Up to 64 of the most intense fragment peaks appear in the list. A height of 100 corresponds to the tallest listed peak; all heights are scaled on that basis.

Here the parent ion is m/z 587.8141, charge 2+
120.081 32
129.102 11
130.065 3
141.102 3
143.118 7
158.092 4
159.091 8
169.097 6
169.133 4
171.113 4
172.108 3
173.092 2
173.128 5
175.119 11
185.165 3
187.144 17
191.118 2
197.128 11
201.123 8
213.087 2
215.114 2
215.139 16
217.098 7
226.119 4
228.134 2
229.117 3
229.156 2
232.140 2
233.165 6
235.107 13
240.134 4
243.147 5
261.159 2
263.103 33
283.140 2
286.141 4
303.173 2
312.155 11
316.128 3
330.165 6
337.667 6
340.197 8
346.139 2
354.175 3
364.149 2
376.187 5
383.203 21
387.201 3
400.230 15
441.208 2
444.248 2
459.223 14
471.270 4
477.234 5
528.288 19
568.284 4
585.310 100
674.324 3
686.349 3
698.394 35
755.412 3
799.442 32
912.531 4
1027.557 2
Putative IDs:
1. FDITIGGAPAGR, probability 99%
Chemical formula: C52H83N15O16
Monoisotopic mass: 1173.6142 Da
Bonds covered: 10 of 11
Observed mass: 1173.614 Da
Specificity: one end was not made by the enzyme
Annotation:
175.119  y1
232.140  y2
400.230  y4
471.270  y5
528.288  y6
585.310  y7
698.394  y8
799.442  y9
912.531  y10
1027.557  y11
263.103  b2
376.187  b3
477.234  b4
158.092  y1-NH3
215.114  y2-NH3
383.203  y4-NH3
568.284  y7-NH3
459.223  b4-H2O
686.349  b7-H2O
235.107  a2
141.102  internal-AP-CO
143.118  internal-IG-CO
169.097  internal-AP
171.113  internal-IG
187.144  internal-IT-CO
197.128  internal-IT-H2O
201.123  internal-DI-CO
215.139  internal-IT
226.119  internal-GAP
228.134  internal-IGG
229.117  internal-DI
240.134  internal-APA
283.140  internal-GGAP
312.155  internal-DIT-H2O
330.165  internal-DIT
120.081  imm(F)

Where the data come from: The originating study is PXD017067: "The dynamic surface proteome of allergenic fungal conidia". Recorded for this sample: organism: Alternaria alternata; material: resting conidia. The proteins had been digested by trypsin. Mass spectrometer: Q Exactive.